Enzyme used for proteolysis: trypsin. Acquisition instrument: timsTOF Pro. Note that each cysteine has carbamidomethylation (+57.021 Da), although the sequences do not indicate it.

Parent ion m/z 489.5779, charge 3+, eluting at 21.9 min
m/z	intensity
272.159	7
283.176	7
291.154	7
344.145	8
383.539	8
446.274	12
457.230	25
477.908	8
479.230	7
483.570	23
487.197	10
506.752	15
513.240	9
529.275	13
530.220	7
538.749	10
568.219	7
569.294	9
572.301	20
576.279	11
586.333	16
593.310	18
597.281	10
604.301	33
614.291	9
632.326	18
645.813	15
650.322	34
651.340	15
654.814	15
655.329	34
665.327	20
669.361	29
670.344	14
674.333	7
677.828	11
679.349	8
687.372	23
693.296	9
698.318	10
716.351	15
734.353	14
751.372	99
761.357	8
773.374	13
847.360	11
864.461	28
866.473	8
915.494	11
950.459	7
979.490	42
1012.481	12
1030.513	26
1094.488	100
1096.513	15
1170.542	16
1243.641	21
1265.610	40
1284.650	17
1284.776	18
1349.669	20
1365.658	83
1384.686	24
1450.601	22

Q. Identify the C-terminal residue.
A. K, lysine.

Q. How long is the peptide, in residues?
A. 14 residues in total.

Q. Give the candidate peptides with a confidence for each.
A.
1) TGTIDDLTGM(ox)KGNK: near certain, 99%

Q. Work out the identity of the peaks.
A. 272.159 int. GTI, 344.145 int. IDD, 446.274 y4, 457.230 int. IDDL, 483.570 parent-18(3+), 538.749 y10-18(2+), 572.301 y11-64(2+), 576.279 y5-17, 586.333 y6-64, 593.310 y5, 604.301 y11(2+), 645.813 y12-18(2+), 650.322 y6, 654.814 y12(2+), 674.333 y13-18(2+), 716.351 b7, 734.353 y7-17, 751.372 y7, 864.461 y8, 915.494 y9-64, 979.490 y9, 1030.513 y10-64, 1365.658 y13

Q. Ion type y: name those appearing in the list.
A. y4, y5, y6, y7, y8, y9, y11, y12 and y13.

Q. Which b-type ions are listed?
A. b7.

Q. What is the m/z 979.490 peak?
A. The ion y9 gives the peak at m/z 979.490; it corresponds to the last 9 residues (DLTGMKGNK), charge 1+.

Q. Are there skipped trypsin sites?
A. 1, on the C-terminal side of K11.